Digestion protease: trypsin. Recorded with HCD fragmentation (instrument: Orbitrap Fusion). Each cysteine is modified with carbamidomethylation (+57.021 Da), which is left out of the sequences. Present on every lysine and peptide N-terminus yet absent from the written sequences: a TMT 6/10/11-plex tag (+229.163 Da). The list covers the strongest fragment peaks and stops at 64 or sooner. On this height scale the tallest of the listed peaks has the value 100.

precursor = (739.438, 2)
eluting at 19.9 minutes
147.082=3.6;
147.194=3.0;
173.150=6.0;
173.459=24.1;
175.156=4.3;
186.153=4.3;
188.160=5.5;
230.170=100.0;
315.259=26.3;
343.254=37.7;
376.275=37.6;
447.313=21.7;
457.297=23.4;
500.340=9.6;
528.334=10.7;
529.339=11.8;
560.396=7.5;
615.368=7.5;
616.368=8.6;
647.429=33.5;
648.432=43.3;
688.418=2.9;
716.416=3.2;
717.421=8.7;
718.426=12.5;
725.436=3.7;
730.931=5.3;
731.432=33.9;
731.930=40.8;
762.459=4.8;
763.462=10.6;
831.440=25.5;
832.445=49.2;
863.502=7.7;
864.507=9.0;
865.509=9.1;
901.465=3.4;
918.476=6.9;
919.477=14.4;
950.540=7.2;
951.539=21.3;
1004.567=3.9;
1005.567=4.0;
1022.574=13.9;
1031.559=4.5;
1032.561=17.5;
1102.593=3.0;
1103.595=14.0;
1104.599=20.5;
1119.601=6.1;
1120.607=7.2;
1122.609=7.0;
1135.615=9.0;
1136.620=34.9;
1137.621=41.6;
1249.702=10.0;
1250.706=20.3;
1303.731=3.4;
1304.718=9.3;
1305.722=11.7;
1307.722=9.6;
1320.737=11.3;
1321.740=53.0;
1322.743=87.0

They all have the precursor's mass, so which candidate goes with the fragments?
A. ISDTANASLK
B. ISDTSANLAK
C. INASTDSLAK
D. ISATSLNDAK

The peptide is INASTDSLAK (C). A count of matched b and y ions gives 6 for A, 8 for B, 17 for C and 6 for D.

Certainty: 99%
Ion assignments:
230.17  tag ion
315.26  a1
343.25  b1
376.28  y1
447.31  y2
457.30  b2
500.34  a3
528.33  b3
560.40  y3
615.37  b4
647.43  y4
688.42  a5
716.42  b5
762.46  y5
831.44  b6
863.50  y6
918.48  b7
950.54  y7
1031.56  b8
1102.59  b9
1135.62  y9